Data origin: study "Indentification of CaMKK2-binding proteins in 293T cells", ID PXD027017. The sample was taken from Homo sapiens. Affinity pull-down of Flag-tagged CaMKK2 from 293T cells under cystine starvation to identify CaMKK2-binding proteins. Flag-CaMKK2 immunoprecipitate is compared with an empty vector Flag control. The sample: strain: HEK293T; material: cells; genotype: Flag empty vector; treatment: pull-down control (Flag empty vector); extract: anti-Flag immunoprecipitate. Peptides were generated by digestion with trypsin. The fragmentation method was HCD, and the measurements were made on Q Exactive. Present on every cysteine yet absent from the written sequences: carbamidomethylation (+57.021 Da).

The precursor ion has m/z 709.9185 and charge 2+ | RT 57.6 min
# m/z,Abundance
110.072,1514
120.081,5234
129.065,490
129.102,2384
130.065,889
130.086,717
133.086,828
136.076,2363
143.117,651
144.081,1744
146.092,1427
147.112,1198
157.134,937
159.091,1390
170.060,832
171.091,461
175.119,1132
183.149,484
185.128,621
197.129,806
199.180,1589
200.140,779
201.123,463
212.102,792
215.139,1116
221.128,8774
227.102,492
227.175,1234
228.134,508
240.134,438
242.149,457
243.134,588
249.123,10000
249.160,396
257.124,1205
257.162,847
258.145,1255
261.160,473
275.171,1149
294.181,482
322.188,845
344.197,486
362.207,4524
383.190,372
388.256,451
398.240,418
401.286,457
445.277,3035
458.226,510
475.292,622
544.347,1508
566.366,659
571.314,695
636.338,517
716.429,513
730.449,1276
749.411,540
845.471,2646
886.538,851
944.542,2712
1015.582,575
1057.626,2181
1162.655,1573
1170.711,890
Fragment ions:
y1 147.112
y2 275.171
y3 388.256
y4 445.277
y5 544.347
y7 730.449
y8 845.471
y9 944.542
y10 1057.626
y11 1170.711
b2 249.123
b3 362.207
b4 475.292
y1-H2O 129.102
y1-NH3 130.086
y2-H2O 257.162
y2-NH3 258.145
b3-H2O 344.197
a2 221.128
internal LL-CO 199.180
internal LL 227.175
internal IQ 242.149
internal FL 261.160
internal VGIQ 398.240
immonium F 120.081
Peptide: TFLLVDSVVGIQK
Certainty: almost certain, 99%
Also possible: none found
Bond coverage: 10 of 12
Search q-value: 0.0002
Order not fixed by the main ion series: T1-F2, S7-V8